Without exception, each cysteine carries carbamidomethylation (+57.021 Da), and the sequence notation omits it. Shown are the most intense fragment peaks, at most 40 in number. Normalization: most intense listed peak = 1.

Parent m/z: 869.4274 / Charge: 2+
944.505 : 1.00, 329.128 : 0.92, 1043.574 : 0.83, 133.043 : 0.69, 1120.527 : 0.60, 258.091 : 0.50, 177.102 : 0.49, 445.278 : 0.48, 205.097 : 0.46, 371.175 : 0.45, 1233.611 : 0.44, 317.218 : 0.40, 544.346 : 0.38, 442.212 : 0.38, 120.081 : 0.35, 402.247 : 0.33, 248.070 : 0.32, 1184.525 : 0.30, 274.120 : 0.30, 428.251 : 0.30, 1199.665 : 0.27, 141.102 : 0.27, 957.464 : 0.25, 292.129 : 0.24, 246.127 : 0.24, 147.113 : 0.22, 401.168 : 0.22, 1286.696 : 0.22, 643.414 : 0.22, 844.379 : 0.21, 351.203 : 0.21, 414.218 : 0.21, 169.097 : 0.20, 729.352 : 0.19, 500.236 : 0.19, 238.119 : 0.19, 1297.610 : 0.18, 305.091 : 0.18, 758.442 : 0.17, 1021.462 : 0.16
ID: GFSCSGVVGEDVVQGLK
Reliability: 0.99
Calculated monoisotopic mass: 1736.8403 Da | Explained intensity: 55% | Cleavages seen: 12 of 16 | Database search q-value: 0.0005 | Order not fixed by the main ion series: G1-F2, G6-V7, G9-E10, G15-L16
Assigned peaks: 120.081 immonium F, 133.043 immonium C(cam), 147.113 y1, 177.102 a2, 205.097 b2, 248.070 SC internal, 274.120 b3-H2O, 292.129 b3, 305.091 CSG internal, 317.218 y3, 401.168 VGED internal, 428.251 y4-NH3, 445.278 y4, 544.346 y5, 643.414 y6, 758.442 y7, 944.505 y9, 1043.574 y10, 1199.665 y12, 1286.696 y13

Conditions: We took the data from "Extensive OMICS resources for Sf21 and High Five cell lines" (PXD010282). Organisms in this study: Spodoptera frugiperda and Trichoplusia ni. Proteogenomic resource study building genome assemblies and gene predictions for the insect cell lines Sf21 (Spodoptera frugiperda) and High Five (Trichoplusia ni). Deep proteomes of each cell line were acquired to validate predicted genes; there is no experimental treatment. Conditions of this sample: strain: Sf21; material: cells; extract: tryptic peptides, high pH reversed-phase prefractionated; method: MaxQuant Andromeda peak list, HCD FTMS. Proteolytic enzyme: trypsin. These are deconvoluted peaks, so an ion of higher charge, the precursor included, can appear at its 1+ m/z.